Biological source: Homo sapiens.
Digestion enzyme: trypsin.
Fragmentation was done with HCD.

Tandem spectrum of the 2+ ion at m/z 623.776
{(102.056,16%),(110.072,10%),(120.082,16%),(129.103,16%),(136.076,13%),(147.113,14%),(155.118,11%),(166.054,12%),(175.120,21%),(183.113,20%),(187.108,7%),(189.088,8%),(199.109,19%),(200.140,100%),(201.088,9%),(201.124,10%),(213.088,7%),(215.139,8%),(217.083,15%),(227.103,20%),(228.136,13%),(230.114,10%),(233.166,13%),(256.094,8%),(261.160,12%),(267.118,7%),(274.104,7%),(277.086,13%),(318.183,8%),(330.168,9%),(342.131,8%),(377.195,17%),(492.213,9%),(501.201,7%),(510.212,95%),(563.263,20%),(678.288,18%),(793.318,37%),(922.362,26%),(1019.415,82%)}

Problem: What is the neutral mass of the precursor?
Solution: 1245.537 Da, found by subtracting 1.00728 from the m/z and multiplying the difference by 2.

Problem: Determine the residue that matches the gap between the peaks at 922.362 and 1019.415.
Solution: The spacing of 97.053 matches proline (P), whose residue mass is 97.053.

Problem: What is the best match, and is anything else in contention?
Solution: NIPEDN[+0.9840]ADMAR
Assignment confidence: very high, 99%

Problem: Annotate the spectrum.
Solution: a2 200.140 | y9++ 510.212 | y9 1019.415 | y7 793.318 | y8 922.362 | y1 175.120 | internal-PE 227.103 | y5 563.263 | internal-PE-CO 199.109 | y6 678.288 | y3 377.195 | imm(E) 102.056 | b2 228.136 | internal-PED 342.131 | y9-H2O++ 501.201

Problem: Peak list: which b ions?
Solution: b2.